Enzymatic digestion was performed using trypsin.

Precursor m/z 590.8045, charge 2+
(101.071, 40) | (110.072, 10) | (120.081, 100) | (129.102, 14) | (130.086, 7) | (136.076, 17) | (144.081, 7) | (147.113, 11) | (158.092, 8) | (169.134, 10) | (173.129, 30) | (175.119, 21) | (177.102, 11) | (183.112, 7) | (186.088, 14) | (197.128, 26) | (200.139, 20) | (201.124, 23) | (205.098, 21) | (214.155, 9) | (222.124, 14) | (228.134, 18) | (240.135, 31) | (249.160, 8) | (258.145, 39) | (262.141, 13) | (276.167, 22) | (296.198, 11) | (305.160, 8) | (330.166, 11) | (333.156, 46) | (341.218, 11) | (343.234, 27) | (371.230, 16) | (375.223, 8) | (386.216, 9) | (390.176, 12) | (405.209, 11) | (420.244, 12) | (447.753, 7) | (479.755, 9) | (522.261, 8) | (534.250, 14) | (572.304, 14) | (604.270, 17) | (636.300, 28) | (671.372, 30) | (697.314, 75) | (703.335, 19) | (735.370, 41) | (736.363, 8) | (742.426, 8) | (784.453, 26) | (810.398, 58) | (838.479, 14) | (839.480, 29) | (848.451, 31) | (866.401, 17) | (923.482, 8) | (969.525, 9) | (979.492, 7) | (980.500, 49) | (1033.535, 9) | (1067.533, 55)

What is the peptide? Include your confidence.
FGQIVNM(+15.99)LDK
P(correct): 99%
Alternatives: n/a

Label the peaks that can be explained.
- 120.081: immonium F
- 333.156: b3+
- 735.370: y6+
- 101.071: immonium Q
- 848.451: y7+
- 671.372: y6-CH4SO+
- 636.300: y5+
- 784.453: y7-CH4SO+
- 205.098: b2+
- 129.102: y1-H2O+
- 572.304: y5-CH4SO+
- 262.141: y2+
- 341.218: internal QIV
- 177.102: a2+
- 147.113: y1+
- 479.755: y8-H2O++
- 1033.535: y9+
- 522.261: y4+
- 305.160: a3+
- 375.223: y3+
- 130.086: y1-NH3+
Another precursor seems to contribute: ISGLIYEETR/2 at m/z 590.81, with y1+ 175.119, b2+ 201.124, b3+ 258.145, y2+ 276.167, b4+ 371.230, y3+ 405.209, y4+ 534.250, y5+ 697.314, y6+ 810.398, y7+ 923.482, y8+ 980.500, y9+ 1067.533